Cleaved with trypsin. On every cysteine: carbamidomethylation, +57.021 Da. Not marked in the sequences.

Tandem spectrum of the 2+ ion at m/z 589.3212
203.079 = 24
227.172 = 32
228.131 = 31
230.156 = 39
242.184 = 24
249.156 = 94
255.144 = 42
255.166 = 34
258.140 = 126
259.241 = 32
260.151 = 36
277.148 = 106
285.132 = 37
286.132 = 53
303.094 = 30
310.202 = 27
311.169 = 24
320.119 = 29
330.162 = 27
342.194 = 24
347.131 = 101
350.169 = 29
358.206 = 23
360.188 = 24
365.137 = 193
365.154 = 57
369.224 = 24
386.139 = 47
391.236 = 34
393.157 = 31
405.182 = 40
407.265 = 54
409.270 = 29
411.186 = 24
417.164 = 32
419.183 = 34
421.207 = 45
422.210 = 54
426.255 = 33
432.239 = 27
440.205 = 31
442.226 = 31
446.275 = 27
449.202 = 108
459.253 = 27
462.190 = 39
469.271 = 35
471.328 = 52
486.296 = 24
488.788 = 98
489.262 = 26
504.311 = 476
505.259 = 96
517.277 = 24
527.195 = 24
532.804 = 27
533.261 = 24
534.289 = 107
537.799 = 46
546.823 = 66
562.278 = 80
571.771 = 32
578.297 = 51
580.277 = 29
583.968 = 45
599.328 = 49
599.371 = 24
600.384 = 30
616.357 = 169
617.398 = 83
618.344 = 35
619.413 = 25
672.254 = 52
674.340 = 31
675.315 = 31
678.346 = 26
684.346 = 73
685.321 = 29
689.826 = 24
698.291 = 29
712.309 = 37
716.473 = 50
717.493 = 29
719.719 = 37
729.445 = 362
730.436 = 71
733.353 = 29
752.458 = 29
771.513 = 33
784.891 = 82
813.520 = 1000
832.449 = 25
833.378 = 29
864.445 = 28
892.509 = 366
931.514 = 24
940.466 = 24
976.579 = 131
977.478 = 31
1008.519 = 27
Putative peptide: NSYPVLPIFK
Match probability: 90%
Runners-up: none found
Formula: C58H88N12O14 | Calculated monoisotopic mass: 1176.6543 Da | Precursor mass error: -22.4 ppm | Share of listed intensity explained: 37% | Precursor neutral mass: 1176.628 Da | Order not shown by the fragments: N1-S2, I8-K10
Assignments: 407.265 -> y3 | 504.311 -> y4 | 617.398 -> y5 | 716.473 -> y6 | 813.520 -> y7 | 976.579 -> y8 | 488.788 -> y8^2 | 365.137 -> b3 | 462.190 -> b4 | 674.340 -> b6 | 277.148 -> y2-NH3 | 600.384 -> y5-NH3 | 347.131 -> b3-H2O | 360.188 -> int(YPV)